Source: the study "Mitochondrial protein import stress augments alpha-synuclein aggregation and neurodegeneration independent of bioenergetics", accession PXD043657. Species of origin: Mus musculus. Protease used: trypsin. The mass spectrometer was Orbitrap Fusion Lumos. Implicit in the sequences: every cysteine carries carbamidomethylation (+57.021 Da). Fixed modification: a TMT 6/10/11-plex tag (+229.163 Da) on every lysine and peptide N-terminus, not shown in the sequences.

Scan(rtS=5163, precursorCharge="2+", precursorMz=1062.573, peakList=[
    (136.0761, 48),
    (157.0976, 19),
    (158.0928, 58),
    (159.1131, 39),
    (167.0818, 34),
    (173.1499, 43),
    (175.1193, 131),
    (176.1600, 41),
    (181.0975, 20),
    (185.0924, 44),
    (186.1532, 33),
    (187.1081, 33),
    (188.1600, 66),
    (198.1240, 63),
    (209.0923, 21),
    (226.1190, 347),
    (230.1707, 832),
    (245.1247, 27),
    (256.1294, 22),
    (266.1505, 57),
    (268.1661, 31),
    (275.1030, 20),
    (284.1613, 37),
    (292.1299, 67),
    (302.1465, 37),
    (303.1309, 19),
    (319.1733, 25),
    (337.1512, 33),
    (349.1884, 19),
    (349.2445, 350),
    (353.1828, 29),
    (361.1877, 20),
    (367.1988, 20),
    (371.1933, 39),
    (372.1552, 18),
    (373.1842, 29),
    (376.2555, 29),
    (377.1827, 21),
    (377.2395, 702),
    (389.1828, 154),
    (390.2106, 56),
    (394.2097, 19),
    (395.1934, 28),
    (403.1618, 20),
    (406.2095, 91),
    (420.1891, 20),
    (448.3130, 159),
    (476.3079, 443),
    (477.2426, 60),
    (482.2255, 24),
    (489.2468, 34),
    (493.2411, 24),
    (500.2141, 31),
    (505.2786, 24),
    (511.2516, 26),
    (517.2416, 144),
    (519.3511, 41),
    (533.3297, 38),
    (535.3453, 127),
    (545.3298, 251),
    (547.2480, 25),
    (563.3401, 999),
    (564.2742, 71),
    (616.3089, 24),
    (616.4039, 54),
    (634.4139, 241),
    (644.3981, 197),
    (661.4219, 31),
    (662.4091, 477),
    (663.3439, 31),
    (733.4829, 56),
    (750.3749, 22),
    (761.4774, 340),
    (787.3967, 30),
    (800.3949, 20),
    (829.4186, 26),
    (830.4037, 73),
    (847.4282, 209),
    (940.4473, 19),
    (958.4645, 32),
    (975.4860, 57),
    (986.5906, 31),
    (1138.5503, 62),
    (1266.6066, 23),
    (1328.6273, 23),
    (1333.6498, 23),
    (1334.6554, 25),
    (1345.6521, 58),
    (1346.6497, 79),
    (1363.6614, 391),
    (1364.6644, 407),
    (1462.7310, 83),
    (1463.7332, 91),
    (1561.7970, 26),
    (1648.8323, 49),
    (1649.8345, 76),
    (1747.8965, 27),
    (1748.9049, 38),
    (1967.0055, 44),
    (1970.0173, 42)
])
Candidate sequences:
1. FVSVVPQYQPSVSSAGSR | confident
Modifications: only the fixed ones
Molecular formula: C92[13C]4H151N24[15N]O29
Calculated monoisotopic mass: 2123.1214 Da
Share of listed intensity explained: 88%
Protein: Raftlin (Rftn1, Q6A0D4)
Protein positions: 158-175
Species: Mus musculus
Observed mass: 2123.131 Da
Identified fragments: 136.08 immonium Y, 157.10 int(PS-CO), 158.09 y1-NH3, 159.11 int(VS-CO), 167.08 int(PS-H2O), 175.12 y1, 185.09 int(PS), 187.11 int(VS), 198.12 int(PQ-CO), 226.12 int(PQ), 230.17 intact tag, 245.12 y2-NH3, 266.15 int(PSV-H2O), 284.16 int(PSV), 292.13 int(QY), 302.15 y3-NH3, 303.13 int(SSAG), 319.17 y3, 349.24 a1, 371.19 int(PSVS), 373.18 y4-NH3, 377.24 b1, 389.18 int(PQY), 390.21 y4, 420.19 int(QYQ), 448.31 a2, 476.31 b2, 477.24 y5, 517.24 int(PQYQ), 535.35 a3, 545.33 b3-H2O, 547.25 y6-NH3, 563.34 b3, 564.27 y6, 634.41 a4, 644.40 b4-H2O, 662.41 b4, 663.34 y7, 733.48 a5, 750.37 y8, 761.48 b5, 829.42 y9-H2O, 830.40 y9-NH3, 847.43 y9, 958.46 y10-NH3, 975.49 y10, 986.59 b7, 1138.55 y11, 1266.61 y12, 1345.65 y13-H2O, 1346.65 y13-H2O isotope, 1363.66 y13, 1364.66 y13 isotope, 1462.73 y14, 1463.73 y14 isotope, 1561.80 y15, 1648.83 y16, 1649.83 y16 isotope, 1747.90 y17, 1748.90 y17 isotope